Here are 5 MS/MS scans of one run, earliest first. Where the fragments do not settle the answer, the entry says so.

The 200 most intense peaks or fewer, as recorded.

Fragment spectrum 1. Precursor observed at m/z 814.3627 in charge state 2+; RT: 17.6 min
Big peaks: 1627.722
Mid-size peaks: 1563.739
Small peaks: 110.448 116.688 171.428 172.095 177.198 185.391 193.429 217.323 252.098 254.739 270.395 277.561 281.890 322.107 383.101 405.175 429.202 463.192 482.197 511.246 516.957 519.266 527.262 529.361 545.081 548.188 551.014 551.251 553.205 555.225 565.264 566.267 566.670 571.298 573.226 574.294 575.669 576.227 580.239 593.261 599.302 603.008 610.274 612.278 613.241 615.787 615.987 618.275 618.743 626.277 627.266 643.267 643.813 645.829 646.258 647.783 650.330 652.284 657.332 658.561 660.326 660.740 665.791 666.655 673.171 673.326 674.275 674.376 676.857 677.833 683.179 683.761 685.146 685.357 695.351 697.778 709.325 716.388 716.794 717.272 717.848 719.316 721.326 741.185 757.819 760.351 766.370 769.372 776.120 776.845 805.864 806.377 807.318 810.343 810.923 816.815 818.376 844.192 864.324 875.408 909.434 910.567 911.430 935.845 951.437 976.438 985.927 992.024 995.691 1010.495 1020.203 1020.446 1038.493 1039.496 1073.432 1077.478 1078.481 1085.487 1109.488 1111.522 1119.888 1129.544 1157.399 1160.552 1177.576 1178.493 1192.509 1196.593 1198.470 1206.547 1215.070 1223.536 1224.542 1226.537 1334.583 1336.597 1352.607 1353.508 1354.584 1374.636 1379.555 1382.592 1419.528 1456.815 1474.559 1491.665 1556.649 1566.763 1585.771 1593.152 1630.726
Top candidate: M(ox)KENAEVGTTSN(-nh3)GYK - very low, 35%
Labelled peaks: 805.864 p-NH3++; 1038.493 y10; 1223.536 y12; 1039.496 y10 iso1; 909.434 y9; 551.251 y5; 818.376 b7; 1334.583 y13-H2O; 405.175 b3; 719.316 b6; 612.278 y12++; 875.408 b8; 573.226 b5-NH3; 1077.478 b10; 976.438 b9; 429.202 b8-H2O++; 1206.547 y12-NH3; 1352.607 y13; 1078.481 b10 iso1; 1224.542 y12 iso1

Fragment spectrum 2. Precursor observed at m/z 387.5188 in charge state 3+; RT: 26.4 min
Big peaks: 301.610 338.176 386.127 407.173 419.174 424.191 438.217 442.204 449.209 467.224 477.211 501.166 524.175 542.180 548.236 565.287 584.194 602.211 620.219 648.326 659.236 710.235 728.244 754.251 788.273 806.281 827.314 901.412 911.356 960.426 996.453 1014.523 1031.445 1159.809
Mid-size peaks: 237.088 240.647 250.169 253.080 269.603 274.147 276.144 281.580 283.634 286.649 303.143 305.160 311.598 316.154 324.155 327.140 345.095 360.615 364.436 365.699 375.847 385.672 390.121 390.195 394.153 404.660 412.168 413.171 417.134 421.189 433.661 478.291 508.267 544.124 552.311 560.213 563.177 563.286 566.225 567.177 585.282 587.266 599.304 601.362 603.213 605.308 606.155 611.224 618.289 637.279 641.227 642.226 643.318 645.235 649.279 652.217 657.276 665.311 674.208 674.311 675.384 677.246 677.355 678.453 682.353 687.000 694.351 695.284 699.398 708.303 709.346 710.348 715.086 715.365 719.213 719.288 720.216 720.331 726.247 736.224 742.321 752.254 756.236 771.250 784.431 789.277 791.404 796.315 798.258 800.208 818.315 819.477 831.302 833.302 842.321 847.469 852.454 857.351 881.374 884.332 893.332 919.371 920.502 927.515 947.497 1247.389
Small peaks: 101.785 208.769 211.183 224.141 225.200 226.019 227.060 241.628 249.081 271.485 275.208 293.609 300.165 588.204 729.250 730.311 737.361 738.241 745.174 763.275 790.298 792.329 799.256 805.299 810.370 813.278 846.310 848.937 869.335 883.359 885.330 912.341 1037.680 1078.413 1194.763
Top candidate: KLLEGEEYR, carrying an aluminium ion in place of three protons (+23.958 Da) at an undetermined site - fairly high, 90%
Labelled peaks: 338.176 y2; 449.209 y3-H2O; 806.281 y6; 467.224 y3; 788.273 y6-H2O; 565.287 b5; 508.267 b4; 327.140 y5++; 919.371 y7; 789.277 y6-H2O iso1

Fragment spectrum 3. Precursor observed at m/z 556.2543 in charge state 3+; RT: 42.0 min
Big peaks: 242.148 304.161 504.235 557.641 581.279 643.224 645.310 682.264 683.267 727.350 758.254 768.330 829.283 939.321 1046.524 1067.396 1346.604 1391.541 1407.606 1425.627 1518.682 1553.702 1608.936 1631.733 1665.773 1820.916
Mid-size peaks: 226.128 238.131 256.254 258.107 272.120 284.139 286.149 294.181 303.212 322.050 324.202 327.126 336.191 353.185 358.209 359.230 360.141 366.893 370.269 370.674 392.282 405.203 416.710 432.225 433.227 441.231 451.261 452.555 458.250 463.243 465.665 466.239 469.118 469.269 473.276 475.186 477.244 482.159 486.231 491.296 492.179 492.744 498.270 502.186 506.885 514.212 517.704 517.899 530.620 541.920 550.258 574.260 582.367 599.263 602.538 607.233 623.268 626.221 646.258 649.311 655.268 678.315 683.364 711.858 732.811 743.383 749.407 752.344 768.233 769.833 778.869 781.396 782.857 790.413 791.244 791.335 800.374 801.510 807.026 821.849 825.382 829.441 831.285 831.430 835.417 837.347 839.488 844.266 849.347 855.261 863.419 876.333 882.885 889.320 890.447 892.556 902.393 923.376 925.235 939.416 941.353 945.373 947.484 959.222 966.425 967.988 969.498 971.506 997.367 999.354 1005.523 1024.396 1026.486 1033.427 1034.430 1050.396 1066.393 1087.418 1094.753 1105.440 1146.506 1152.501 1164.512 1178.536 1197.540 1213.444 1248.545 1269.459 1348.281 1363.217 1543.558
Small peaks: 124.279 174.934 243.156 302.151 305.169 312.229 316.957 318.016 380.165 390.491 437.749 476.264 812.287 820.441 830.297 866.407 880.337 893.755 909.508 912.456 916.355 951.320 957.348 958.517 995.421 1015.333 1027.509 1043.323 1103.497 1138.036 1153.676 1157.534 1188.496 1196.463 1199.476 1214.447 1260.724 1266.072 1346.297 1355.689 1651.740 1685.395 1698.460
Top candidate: IQVLQQQADDAEER, carrying an aluminium ion in place of three protons (+23.958 Da) at an undetermined site - fairly high, 90%
Labelled peaks: 1407.606 y12-H2O; 1425.627 y12; 643.224 y5; 242.148 b2; 1553.702 y13; 1346.604 b12-NH3; 758.254 y6; 1067.396 y9-H2O; 829.283 y7; 504.235 y4; 768.330 y13-H2O++; 939.321 y8-H2O; 304.161 y2; 582.367 b5; 286.149 y2-H2O; 655.268 y11-NH3++; 550.258 p-H2O+++; 607.233 y10++; 486.231 y4-H2O; 1213.444 y10; 1146.506 b10-NH3; 957.348 y8; 909.508 b8; 1214.447 y10 iso1

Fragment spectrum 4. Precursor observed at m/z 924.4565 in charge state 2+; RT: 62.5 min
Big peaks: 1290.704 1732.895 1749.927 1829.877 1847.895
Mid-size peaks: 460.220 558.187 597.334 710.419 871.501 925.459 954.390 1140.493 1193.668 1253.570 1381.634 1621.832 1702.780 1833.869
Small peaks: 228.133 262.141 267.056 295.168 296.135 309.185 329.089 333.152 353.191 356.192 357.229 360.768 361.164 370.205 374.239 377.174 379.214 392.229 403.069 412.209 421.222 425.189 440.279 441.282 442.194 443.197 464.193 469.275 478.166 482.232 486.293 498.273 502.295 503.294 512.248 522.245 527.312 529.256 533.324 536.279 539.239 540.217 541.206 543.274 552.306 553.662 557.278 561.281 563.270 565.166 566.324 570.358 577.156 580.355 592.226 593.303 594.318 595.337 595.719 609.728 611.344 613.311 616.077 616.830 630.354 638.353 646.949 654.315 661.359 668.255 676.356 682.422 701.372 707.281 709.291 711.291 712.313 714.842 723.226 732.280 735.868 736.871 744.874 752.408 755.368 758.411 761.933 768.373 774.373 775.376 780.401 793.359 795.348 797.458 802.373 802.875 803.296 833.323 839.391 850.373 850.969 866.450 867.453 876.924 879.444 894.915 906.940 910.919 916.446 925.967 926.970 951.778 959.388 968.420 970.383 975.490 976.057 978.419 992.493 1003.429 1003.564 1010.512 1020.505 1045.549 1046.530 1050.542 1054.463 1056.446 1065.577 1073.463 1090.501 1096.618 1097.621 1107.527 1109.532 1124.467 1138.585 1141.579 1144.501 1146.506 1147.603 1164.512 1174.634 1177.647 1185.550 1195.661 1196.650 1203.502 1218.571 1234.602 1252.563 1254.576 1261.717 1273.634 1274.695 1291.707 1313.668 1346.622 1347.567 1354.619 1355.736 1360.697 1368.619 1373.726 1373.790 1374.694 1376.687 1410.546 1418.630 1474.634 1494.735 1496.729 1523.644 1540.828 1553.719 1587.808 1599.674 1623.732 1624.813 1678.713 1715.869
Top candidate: QTFT(ph)PPPQLQQQQVK - medium, 80%; alternatively QT(ph)FTPPPQLQQQQVK - very low, 15%
The doubt is over which residue is modified.
Labelled peaks for the leading candidate: 1847.895 p; 1290.704 y11; 1193.668 y10; 558.187 b4; 460.220 b4-H3PO4; 1621.832 y14-H3PO4; 597.334 y10++; 871.501 y7; 1702.780 y14-NH3; 1373.726 y12-H3PO4; 1096.618 y9; 758.411 y6; 630.354 y5; 1291.707 y11 iso1; 1097.621 y9 iso1; 557.278 b5-H3PO4; 959.388 b8-H2O; 1218.571 b10; 879.444 b8-H3PO4; 502.295 y4; 377.174 b3; 356.192 int QQV; 1090.501 b9; 654.315 b6-H3PO4; 370.205 int QLQ; 374.239 y3; 1346.622 b11; 503.294 y4 iso1; 1376.687 b12-H3PO4; 1073.463 b9-NH3

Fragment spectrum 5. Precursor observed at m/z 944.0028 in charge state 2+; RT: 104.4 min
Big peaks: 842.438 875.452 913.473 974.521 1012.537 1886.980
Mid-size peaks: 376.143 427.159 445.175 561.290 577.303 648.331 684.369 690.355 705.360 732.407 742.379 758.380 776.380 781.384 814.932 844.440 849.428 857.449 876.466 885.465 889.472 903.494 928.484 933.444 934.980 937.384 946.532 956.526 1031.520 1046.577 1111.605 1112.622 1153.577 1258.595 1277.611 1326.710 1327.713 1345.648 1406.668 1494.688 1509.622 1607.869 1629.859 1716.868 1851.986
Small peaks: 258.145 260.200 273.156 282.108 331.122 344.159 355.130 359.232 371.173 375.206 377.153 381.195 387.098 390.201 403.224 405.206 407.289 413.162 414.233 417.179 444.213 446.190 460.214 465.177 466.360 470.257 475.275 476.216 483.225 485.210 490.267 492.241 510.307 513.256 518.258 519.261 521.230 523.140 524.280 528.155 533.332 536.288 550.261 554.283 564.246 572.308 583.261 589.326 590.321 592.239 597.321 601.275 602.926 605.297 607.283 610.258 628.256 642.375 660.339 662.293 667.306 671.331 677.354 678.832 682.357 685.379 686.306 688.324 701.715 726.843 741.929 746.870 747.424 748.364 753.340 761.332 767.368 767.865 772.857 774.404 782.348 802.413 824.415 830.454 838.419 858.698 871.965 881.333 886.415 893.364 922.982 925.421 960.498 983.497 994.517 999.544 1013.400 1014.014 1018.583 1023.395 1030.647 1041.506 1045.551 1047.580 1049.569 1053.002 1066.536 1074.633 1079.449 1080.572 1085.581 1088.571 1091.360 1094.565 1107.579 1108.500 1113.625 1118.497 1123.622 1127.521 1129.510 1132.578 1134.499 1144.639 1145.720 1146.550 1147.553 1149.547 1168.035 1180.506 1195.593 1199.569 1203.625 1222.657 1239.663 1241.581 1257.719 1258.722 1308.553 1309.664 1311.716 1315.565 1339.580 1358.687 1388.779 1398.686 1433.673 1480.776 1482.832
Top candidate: AVSFK(fo)SQVVAGTNYFIK - fairly high, 90%
Elemental formula: C88H135N21O25
Matched intensity: 44%
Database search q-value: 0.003
Order taken from the database: A1-V2, G11-T12, N13-K17
Labelled peaks: 1886.980 p; 1012.537 y9; 913.473 y8; 875.452 b8; 842.438 y7; 974.521 b9; 1716.868 y15; 1326.710 y12; 1111.605 y10; 934.980 p-H2O++; 758.380 b7-H2O; 776.380 b7; 684.369 y5; 946.532 a9; 1629.859 y14; 561.290 b5; 956.526 b9-H2O; 648.331 b6; 1327.713 y12 iso1; 857.449 b8-H2O; 1239.663 y11; 1203.625 b12; 1045.551 b10; 1309.664 y12-NH3; 994.517 y9-H2O; 1222.657 y11-NH3; 405.206 b4; 824.415 y7-H2O; 414.233 int SQVV; 1094.565 y10-NH3; 258.145 b3

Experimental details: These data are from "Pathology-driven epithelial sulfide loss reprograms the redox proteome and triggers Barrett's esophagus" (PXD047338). Taxon: Homo sapiens. Sample details: material: esophageal biopsy. Digestion was done with trypsin. The data come from timsTOF Pro 2.